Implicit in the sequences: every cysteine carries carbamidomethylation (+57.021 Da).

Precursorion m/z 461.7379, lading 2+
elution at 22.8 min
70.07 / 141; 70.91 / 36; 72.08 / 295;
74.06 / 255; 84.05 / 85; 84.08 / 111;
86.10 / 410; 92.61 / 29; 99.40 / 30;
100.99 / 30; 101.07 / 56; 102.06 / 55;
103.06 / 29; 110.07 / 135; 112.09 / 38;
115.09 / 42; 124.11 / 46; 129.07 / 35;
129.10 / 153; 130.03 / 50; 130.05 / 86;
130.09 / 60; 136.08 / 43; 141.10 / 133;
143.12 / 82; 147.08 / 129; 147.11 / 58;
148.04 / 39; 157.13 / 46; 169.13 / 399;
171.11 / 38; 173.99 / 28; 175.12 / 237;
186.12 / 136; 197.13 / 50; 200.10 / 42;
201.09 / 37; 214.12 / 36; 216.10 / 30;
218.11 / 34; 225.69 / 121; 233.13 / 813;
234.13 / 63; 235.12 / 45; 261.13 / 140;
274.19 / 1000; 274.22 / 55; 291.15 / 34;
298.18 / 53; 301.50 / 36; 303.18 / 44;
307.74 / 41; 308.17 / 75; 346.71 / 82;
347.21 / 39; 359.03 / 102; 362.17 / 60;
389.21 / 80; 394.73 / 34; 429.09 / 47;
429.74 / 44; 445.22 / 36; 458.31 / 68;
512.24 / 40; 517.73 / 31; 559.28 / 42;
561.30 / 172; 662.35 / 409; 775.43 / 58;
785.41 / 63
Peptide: M(ox)ITTADVR, probability 99%
Mods: oxidation on M1; Molecular formula: C37H67N11O14S; Mass error: +2.5 ppm; Matched intensity: 53%; Cleavages seen: 6 of 7; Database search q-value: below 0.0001; Neutral mass: 921.461 Da; Order not shown by the fragments: T4-A5
Peaks accounted for:
m/z 274.19: y2
m/z 233.13: a2
m/z 86.10: Imm-L/I
m/z 662.35: y6
m/z 72.08: Imm-V
m/z 74.06: Imm-T
m/z 175.12: y1
m/z 561.30: y5
m/z 261.13: b2
m/z 389.21: y3
m/z 362.17: b3
m/z 775.43: y7
m/z 197.13: b2-64
m/z 429.74: p-64^2
m/z 112.09: Imm-R-17

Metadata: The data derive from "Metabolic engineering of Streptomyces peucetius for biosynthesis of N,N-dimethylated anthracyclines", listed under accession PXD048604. Species: Streptomyces peucetius subsp. caesius. Cleavage enzyme: trypsin. The measurements used Q Exactive HF as the mass spectrometer and HCD for fragmentation.